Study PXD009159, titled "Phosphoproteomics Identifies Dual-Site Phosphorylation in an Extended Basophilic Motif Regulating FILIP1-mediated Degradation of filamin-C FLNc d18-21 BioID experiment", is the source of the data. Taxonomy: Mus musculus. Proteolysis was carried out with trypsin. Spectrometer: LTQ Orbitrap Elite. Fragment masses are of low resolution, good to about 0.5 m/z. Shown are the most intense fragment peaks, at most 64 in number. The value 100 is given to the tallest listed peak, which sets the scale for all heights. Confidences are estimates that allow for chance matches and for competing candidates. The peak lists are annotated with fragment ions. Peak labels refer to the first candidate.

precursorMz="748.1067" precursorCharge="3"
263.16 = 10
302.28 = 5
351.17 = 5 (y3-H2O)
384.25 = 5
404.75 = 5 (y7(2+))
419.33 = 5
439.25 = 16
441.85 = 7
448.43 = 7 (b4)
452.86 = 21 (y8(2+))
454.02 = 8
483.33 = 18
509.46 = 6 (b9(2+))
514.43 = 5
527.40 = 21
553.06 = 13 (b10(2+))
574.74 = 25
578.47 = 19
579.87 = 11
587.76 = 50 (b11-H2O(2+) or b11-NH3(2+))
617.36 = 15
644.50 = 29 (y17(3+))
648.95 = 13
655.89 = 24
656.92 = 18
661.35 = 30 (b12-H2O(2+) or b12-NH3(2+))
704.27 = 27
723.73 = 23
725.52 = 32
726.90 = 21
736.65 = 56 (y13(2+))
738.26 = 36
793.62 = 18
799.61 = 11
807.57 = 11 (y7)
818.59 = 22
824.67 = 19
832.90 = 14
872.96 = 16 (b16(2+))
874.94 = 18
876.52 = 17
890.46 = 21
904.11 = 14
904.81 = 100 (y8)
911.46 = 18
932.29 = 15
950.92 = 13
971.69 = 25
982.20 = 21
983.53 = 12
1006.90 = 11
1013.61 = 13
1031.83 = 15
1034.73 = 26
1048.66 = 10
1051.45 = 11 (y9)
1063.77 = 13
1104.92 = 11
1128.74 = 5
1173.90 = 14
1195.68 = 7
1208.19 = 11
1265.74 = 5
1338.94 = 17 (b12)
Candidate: VIVK[Label:13C(6)15N(2)]EPPVFSSFPPIVETLK[Label:13C(6)15N(2)]
Estimated probability: 65%
Observed mass: 2241.298 Da